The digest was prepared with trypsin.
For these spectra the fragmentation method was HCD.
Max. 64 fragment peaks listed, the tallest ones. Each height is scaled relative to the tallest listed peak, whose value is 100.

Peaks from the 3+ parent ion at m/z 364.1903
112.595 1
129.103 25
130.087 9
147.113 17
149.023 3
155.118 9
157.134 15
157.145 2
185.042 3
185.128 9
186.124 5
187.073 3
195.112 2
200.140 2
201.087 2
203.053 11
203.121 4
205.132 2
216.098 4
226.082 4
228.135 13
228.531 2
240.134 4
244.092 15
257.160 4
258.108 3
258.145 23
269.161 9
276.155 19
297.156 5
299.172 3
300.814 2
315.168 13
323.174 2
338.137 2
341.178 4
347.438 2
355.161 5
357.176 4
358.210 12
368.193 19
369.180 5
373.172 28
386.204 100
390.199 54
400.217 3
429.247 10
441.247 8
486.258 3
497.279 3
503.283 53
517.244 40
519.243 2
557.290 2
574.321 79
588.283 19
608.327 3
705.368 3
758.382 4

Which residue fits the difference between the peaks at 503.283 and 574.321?
The observed gap, 71.038, agrees with the residue mass of alanine (A), 71.037.

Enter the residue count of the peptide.
Residue count: 10.

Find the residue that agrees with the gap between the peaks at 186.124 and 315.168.
The two peaks differ by 129.044; this matches glutamate (E), residue mass 129.043.

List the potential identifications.
- KGEAMALNEK: 99%

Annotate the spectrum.
129.103 is y1-H2O+, 130.087 is y1-NH3+, 147.113 is y1+, 157.134 is internal AL-CO, 185.128 is internal AL, 186.124 is b2+, 187.073 is internal GE, 200.140 is internal LN-CO, 201.087 is internal EA, 216.098 is internal NE-CO, 226.082 is internal NE-H2O, 228.135 is internal LN, 244.092 is internal NE, 258.108 is internal GEA, 258.145 is y2-H2O+, 276.155 is y2+, 297.156 is b3-H2O+, 299.172 is internal ALN, 315.168 is b3+, 357.176 is internal LNE, 358.210 is a4+, 368.193 is b4-H2O+, 369.180 is b4-NH3+, 373.172 is y3-NH3+, 386.204 is b4+, 390.199 is y3+, 486.258 is y4-NH3+, 503.283 is y4+, 517.244 is b5+, 557.290 is y5-NH3+, 574.321 is y5+, 588.283 is b6+, 705.368 is y6+, 758.382 is y7-H2O+

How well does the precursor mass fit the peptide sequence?
m/z (calc) = 364.1902; error = +0.2 ppm.

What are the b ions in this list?
b2, b3, b4, b5 and b6.